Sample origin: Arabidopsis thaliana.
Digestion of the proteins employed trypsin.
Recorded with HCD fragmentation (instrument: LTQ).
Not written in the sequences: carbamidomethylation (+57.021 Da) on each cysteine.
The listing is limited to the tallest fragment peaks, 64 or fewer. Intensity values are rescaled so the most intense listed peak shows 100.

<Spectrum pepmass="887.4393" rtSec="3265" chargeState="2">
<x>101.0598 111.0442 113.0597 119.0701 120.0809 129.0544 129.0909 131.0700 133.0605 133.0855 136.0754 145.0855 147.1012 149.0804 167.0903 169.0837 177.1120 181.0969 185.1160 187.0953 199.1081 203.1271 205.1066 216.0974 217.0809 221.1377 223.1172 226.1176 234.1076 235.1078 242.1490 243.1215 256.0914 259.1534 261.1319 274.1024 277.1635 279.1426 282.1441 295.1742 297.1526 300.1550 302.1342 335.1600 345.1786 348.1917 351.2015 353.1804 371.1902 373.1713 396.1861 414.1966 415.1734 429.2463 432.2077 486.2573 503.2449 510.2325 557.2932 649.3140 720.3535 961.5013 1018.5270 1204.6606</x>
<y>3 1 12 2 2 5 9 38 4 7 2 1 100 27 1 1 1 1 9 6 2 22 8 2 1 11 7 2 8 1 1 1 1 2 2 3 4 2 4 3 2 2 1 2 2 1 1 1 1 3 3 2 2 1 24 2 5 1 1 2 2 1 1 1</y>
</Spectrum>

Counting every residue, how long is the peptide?
Residue count: 17.

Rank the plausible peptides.
ASDVLYALGAYFAPTTN (very strong)

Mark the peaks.
120.08 -> imm F, 133.06 -> y1, 136.08 -> imm Y, 216.10 -> y2-H2O, 217.08 -> y2-NH3, 234.11 -> y2, 256.09 -> b3-H2O, 274.10 -> b3, 345.18 -> a4, 373.17 -> b4, 414.20 -> y4-H2O, 432.21 -> y4, 486.26 -> b5, 503.24 -> y5, 649.31 -> b6, 720.35 -> b7, 961.50 -> b10